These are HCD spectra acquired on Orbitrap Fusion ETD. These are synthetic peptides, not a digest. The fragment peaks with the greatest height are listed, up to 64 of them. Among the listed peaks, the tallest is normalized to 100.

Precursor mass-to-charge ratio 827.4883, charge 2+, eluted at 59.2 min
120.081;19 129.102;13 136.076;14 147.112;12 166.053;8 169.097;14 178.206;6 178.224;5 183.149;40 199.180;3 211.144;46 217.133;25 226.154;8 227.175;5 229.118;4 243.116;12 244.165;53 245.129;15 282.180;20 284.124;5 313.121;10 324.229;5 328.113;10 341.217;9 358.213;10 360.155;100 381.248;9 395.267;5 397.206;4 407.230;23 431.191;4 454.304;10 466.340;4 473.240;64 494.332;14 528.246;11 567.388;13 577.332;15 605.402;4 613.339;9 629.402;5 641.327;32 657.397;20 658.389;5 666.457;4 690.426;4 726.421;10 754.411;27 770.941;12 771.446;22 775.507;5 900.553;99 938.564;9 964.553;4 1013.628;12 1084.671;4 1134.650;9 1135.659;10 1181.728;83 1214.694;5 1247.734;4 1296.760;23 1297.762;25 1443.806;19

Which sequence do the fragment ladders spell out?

Taking the precursor at m/z 827.4883 with its charge of 2+, we get a neutral mass of 1652.962 Da.

Take water plus a proton (19.018) as the start and read the y series from the C-terminus:
y1 147.112: +128.094 = K
y2 244.165: +97.053 = P
y3 407.230: +163.065 = Y
y5 577.332: +170.102 = a gap that fits A + V, or G + L/I (order open)
y6 690.426: +113.094 = L/I
y8 900.553: +210.127 = a gap that fits L/I + P (order open)
y9 1013.628: +113.075 = L/I
y10 1084.671: +71.043 = A
y11 1181.728: +97.057 = P
y12 1296.760: +115.032 = D
Beyond the last y ion, up to the whole peptide (MH+): 357.21 = a gap that this step does not resolve

The b-ion series, read from the N-terminus, with a start of 1.007 (one proton):
b2 211.144: +210.137 = a gap that fits L/I + P (order open)
b3 358.213: +147.069 = F
b4 473.240: +115.027 = D
b6 641.327: +168.087 = a gap that fits A + P (order open)
b7 754.411: +113.084 = L/I
b9 964.553: +210.142 = a gap that fits L/I + P (order open)
b11 1134.650: +170.097 = a gap that fits A + V, or G + L/I (order open)
b12 1247.734: +113.084 = L/I
End of the b ladder to MH+ - H2O: 388.22 = a gap that this step does not resolve

Given the precursor mass, the b ion at 1134.650 and the y ion at 577.332 break bonds that are 57.01 apart: G

Putting the steps together: [210.137 Da]FDPAL[210.142 Da]LGLYPK. This is not a full sequence. Read L as L or I.

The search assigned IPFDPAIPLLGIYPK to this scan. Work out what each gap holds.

IP accounts for the 210.137 gap (calc. 210.137).
PL accounts for the 210.142 gap (calc. 210.137).
Whole peptide: calculated 1652.954 Da, measured 1652.962.

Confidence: 99%
Peak labels: {"147.112": "y1 +K", "244.165": "y2 +P", "407.230": "y3 +Y", "577.332": "y5 +GI", "690.426": "y6 +L", "900.553": "y8 +PL", "1013.628": "y9 +I", "1084.671": "y10 +A", "1181.728": "y11 +P", "1296.760": "y12 +D", "1443.806": "y13 +F", "770.941": "y14^2 +P", "211.144": "b2 +IP", "358.213": "b3 +F", "473.240": "b4 +D", "641.327": "b6 +PA", "754.411": "b7 +I", "964.553": "b9 +PL", "1134.650": "b11 +LG", "1247.734": "b12 +I", "129.102": "y1-H2O", "226.154": "y2-H2O", "183.149": "a2", "613.339": "a6", "726.421": "a7", "169.097": "int. PA", "199.180": "int. LL-CO", "217.133": "int. PF-CO", "227.175": "int. LL", "245.129": "int. PF", "282.180": "int. PAI", "284.124": "int. DPA", "324.229": "int. IPL", "360.155": "int. PFD", "381.248": "int. PLLG", "395.267": "int. AIPL", "397.206": "int. DPAI", "431.191": "int. FDPA", "494.332": "int. PLLGI", "528.246": "int. PFDPA", "605.402": "int. PAIPLL", "657.397": "int. PLLGIY", "120.081": "immonium F", "136.076": "immonium Y", "771.446": "y14^2 iso1", "1135.659": "b11 iso1", "1297.762": "y12 iso1"}